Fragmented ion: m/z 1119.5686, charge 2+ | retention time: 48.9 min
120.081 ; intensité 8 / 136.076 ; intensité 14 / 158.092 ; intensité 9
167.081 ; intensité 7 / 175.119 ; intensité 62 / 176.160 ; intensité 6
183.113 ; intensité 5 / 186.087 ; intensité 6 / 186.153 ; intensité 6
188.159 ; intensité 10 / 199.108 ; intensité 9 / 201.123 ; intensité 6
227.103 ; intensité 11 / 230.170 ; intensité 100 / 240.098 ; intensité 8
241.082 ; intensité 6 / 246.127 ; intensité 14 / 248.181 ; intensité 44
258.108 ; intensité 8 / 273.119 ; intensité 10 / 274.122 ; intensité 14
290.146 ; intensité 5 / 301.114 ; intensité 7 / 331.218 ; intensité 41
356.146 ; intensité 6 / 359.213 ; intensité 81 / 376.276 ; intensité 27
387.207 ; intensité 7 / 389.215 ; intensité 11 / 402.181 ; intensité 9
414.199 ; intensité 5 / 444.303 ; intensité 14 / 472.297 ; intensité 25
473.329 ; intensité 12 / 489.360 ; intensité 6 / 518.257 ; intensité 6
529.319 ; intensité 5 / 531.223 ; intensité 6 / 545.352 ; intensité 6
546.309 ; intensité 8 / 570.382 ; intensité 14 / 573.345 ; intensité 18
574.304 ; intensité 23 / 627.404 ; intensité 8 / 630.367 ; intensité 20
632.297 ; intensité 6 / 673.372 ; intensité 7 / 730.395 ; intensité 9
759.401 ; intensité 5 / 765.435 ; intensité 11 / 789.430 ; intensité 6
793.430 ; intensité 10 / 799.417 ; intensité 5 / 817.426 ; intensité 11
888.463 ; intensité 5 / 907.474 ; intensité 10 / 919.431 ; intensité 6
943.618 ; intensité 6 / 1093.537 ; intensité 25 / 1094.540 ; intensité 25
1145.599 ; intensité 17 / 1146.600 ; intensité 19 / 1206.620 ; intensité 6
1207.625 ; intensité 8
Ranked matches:
  (tmt)-ELTGYNADLIC(cam)LQEVDR (99%)
Calculated monoisotopic mass: 2237.1201 Da; Share of listed intensity explained: 70%; Cleavages seen: 14 of 16; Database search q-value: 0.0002; Taxon: Rattus norvegicus; Order not fixed by the main ion series: A7-D8, L12-Q13
Fragment assignments:
175.119 y1 +R
290.146 y2 +D
389.215 y3 +V
518.257 y4 +E
759.401 y6 +LQ
919.431 y7 +C(cam)
1145.599 y9 +LI
359.213 b1 +(tmt)-E
472.297 b2 +L
573.345 b3 +T
630.367 b4 +G
793.430 b5 +Y
907.474 b6 +N
1093.537 b8 +AD
1206.620 b9 +L
158.092 y1-NH3
273.119 y2-NH3
331.218 a1
444.303 a2
545.352 a3
765.435 a5
186.087 internal NA
240.098 internal QE-H2O
246.127 internal IC(cam)-CO
258.108 internal QE
274.122 internal IC(cam)
301.114 internal NAD
387.207 internal LIC(cam)
402.181 internal C(cam)LQ
414.199 internal NADL
531.223 internal C(cam)LQE
136.076 Y immonium
230.170 whole tag
1094.540 b8 iso1
1146.600 y9 iso1
1207.625 b9 iso1

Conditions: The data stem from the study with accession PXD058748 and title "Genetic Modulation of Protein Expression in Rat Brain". The sample was obtained from Rattus norvegicus. Sample conditions: material: whole brain. The digest was prepared with trypsin. The spectra come from Orbitrap Fusion, and fragmentation was by HCD.